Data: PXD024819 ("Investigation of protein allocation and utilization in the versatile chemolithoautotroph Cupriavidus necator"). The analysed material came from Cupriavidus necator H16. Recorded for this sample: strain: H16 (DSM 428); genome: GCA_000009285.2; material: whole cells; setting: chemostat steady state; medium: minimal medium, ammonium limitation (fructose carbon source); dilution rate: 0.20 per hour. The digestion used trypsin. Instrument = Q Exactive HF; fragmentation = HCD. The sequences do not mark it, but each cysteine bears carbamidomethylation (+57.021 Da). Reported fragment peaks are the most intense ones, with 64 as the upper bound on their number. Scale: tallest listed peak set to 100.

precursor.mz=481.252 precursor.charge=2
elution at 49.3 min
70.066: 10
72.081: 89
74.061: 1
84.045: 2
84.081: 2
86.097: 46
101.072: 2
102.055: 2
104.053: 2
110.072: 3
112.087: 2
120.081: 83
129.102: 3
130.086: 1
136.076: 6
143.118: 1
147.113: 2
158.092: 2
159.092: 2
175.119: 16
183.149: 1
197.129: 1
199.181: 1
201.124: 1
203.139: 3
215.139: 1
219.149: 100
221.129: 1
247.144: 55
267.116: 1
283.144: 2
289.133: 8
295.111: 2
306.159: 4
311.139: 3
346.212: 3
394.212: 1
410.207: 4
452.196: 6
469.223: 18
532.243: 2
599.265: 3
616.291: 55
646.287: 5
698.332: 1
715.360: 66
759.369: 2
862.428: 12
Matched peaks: {"Imm-V": 72.081, "Imm-M": 104.053, "Imm-R-NH3": 112.087, "Imm-F": 120.081, "Imm-Y": 136.076, "y1-NH3": 158.092, "y1": 175.119, "a2": 219.149, "b2": 247.144, "int YM-CO": 267.116, "int FY-CO": 283.144, "y2-NH3": 289.133, "int YM": 295.111, "y2": 306.159, "int FY": 311.139, "b3": 346.212, "int FVF": 394.212, "int VFY": 410.207, "y3-NH3": 452.196, "y3": 469.223, "y4-NH3": 599.265, "y4": 616.291, "y5-NH3": 698.332, "y5": 715.360, "y6": 862.428}
Proposed peptide: VFVFYMR - near certain
Mods: none; Molecular formula: C48H68N10O9S; Calculated mass: 960.4891 Da; Share of listed intensity explained: 85%; Backbone bonds with an ion: 6 of 6; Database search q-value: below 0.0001; From protein: Predicted redox protein, regulator of disulfide-bond formation (H16_A2760, Q0K832); Residues: 67-73; Protein's organism: Cupriavidus necator; Neutral mass: 960.489 Da